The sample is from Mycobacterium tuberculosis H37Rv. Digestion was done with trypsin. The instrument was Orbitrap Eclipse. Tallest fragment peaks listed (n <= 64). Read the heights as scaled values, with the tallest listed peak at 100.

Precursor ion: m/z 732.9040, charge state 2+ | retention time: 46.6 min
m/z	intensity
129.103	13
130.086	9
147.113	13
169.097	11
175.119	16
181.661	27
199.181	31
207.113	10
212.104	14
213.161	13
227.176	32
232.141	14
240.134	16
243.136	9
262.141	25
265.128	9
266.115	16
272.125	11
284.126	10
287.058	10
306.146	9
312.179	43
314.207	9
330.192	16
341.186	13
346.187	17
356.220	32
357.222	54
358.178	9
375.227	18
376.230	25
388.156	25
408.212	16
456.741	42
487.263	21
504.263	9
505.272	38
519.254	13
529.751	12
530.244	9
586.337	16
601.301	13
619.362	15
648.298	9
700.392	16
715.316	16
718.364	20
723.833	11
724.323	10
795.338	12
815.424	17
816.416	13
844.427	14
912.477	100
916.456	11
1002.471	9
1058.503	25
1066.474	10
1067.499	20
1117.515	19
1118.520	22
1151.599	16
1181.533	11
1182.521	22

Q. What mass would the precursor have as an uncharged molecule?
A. Take the m/z, subtract 1.00728, multiply what remains by 2, and you get 1463.793 Da.

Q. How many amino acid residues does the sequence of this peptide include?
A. Residues: 14.

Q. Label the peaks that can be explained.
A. 175.119 -> y1 | 312.179 -> y2 | 718.364 -> y6 | 815.424 -> y7 | 408.212 -> y7²⁺ | 912.477 -> y8 | 456.741 -> y8²⁺ | 1151.599 -> y11 | 213.161 -> b2 | 314.207 -> b3 | 240.134 -> PAA internal | 601.301 -> PPPPPD internal

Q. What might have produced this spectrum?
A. VITPAAPPPPPDHR, very high, 99%

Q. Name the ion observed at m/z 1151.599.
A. The m/z 1151.599 peak is y11, meaning the last 11 residues (PAAPPPPPDHR), charge 1+.

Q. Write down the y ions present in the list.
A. y1, y2, y6, y7, y8 and y11.

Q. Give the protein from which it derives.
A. Mycosin-2 (mycP2, O05458), residues 508 to 521.

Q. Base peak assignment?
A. m/z 912.477 = y8; the last 8 residues (PPPPPDHR), charge 1+.